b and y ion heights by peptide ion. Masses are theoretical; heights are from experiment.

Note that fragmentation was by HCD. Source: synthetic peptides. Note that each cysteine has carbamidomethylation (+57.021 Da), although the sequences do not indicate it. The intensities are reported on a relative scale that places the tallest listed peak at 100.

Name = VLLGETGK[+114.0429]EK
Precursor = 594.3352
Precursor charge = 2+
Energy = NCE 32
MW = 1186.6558
#m/z,相対強度,帰属
147.113,2,y1
213.160,63,b2
276.155,3,y2
326.244,3,b3
403.206,1,y6²⁺
488.259,13,y8²⁺
518.293,5,y3
544.801,2,y9²⁺
575.315,16,y4
676.362,30,y5
805.405,18,y6
862.427,100,y7
975.511,98,y8
1088.595,7,y9

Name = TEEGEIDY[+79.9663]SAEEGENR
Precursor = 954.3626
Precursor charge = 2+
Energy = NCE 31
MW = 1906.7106
#m/z,相対強度,帰属
175.119,9,y1
231.098,45,b2
289.162,17,y2
360.140,16,b3
417.162,10,b4
418.204,3,y3
475.226,38,y4
546.204,21,b5
604.269,29,y5
659.288,5,b6
681.764,5,y11²⁺
733.311,28,y6
774.315,2,b7
804.348,28,y7
839.317,5,y14²⁺
891.380,60,y8
1134.410,47,y9
1249.437,100,y10
1362.521,55,y11
1491.563,6,y12
1548.585,22,y13

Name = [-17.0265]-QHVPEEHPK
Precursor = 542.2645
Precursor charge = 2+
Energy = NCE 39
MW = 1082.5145
#m/z,相対強度,帰属
147.113,7,y1
244.166,13,y2
249.098,100,b2
348.167,11,b3
368.685,2,y6²⁺
381.224,4,y3
510.267,6,y4
574.262,1,b5
639.310,2,y5
736.362,27,y6
835.431,3,y7

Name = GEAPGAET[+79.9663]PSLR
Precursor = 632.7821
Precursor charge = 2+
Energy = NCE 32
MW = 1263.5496
#m/z,相対強度,帰属
175.119,6,y1
187.071,39,b2
258.108,9,b3
288.203,3,y2
355.161,10,b4
375.235,2,y3
412.183,1,b5
472.288,55,y4
483.220,1,b6
504.232,100,y9²⁺
539.750,16,y10²⁺
653.302,3,y5
782.344,4,y6
853.382,6,y7
910.403,19,y8
1007.456,17,y9

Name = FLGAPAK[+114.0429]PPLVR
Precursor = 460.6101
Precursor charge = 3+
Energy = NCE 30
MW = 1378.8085
#m/z,相対強度,帰属
175.119,4,y1
242.666,2,y4²⁺
261.160,9,b2
274.187,1,y2
291.192,18,y5²⁺
318.181,10,b3
387.271,2,y3
389.218,5,b4
412.261,6,y6²⁺
447.780,1,y7²⁺
484.324,23,y4
486.271,1,b5
496.306,47,y8²⁺
531.825,2,y9²⁺
557.308,3,b6
581.377,100,y5
799.446,2,b7
823.515,5,y6
894.552,4,y7
991.605,2,y8

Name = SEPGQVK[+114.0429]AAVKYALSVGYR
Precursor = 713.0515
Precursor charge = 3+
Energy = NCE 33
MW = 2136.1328
#m/z,相対強度,帰属
175.119,13,y1
217.082,26,b2
395.204,12,y3
494.272,12,y4
528.795,15,y9²⁺
581.304,46,y5
649.367,9,y12²⁺
694.388,45,y6
765.425,66,y7
770.436,27,y13²⁺
819.970,30,y14²⁺
883.999,13,y15²⁺
912.510,42,y16²⁺
928.489,100,y8
961.036,85,y17²⁺
1056.584,41,y9
1155.652,11,y10
1226.689,19,y11
1297.726,18,y12
1539.864,4,y13

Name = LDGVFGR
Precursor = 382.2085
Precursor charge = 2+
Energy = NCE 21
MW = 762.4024
#m/z,相対強度,帰属
175.119,2,y1
229.118,33,b2
232.140,6,y2
286.140,11,b3
379.209,60,y3
385.208,3,b4
478.277,6,y4
535.299,100,y5
650.326,64,y6

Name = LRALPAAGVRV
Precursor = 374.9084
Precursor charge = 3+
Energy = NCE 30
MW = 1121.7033
#m/z,相対強度,帰属
118.086,2,y1
227.660,3,b4²⁺
251.161,2,y5²⁺
270.192,4,b2
274.187,6,y2
276.187,15,b5²⁺
311.705,2,b6²⁺
335.206,5,y7²⁺
341.230,13,b3
347.224,1,b7²⁺
373.256,8,y3
430.277,63,y4
454.314,100,b4
501.314,66,y5
503.319,2,b10²⁺
572.352,29,y6
622.404,32,b6
669.404,5,y7

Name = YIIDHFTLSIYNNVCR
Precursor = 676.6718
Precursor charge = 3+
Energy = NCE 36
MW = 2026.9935
#m/z,相対強度,帰属
175.119,23,y1
277.155,15,b2
335.150,23,y2
434.218,20,y3
505.266,1,b4
513.245,10,y8²⁺
548.261,41,y4
642.325,19,b5
662.304,92,y5
789.393,27,b6
825.367,100,y6
847.433,1,b14²⁺
876.430,1,y14²⁺
890.441,25,b7
938.451,15,y7
1003.525,9,b8
1025.483,24,y8
1090.557,14,b9
1138.567,6,y9
1203.641,2,b10
1239.615,8,y10
1386.683,4,y11